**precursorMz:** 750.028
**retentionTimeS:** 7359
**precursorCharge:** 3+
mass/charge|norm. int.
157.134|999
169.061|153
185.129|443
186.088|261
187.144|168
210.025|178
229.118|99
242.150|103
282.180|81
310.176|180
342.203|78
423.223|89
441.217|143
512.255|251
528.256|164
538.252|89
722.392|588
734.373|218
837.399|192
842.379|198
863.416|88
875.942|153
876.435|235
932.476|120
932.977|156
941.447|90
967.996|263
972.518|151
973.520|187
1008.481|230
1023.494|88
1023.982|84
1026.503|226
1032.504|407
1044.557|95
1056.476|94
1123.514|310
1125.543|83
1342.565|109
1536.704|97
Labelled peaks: 310.176 (y2), 441.217 (y3), 512.255 (y4), 722.392 (y6), 1008.481 (y9), 1123.514 (y10), 1536.704 (y14), 185.129 (b2), 242.150 (b3), 1026.503 (b10), 157.134 (a2), 282.180 (internal PLA)
Proposed peptide: ALGYGIHGEQVDGNDPLAMYK
Assignment confidence: very high
Close rivals: none found
Molecular formula: C99H150N26O32S | Matched intensity: 46% | Bond coverage: 10 of 20 | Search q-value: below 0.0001 | Measured neutral mass: 2247.062 Da | Residues whose order the peaks leave open: A1-L2, Y4-H7, G8-Q10, G13-D15, P16-L17, Y20-K21

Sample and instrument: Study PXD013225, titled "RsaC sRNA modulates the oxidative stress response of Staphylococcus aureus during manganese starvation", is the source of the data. The sample is from Staphylococcus aureus. Recorded for this sample: material: cytoplasmic proteins; method: label-free nanoLC-MS/MS. Enzyme used for proteolysis: trypsin.